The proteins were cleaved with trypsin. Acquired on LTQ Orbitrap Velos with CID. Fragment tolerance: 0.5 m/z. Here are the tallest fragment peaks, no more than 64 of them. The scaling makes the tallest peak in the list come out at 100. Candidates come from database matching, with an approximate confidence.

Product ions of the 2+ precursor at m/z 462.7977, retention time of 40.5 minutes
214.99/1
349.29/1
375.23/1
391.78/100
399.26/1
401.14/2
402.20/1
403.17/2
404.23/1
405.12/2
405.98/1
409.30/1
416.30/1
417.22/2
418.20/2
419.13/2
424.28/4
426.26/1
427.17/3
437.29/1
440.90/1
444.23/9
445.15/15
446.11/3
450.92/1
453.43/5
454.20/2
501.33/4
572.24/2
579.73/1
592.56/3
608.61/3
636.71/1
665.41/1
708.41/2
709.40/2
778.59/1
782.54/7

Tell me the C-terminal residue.
It is lysine (K).

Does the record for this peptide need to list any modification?
No, there is none to report.

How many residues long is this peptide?
The peptide has 10 residues.

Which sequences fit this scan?
- AAPLAGIALK: 0.99

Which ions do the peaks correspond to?
  391.78 y8++
  424.28 b5+
  444.23 y4+
  501.33 y5+
  572.24 y6+
  782.54 y8+

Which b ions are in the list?
b5.

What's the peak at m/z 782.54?
That's y8+ at m/z 782.54, in other words the last 8 residues (PLAGIALK), charge 1+.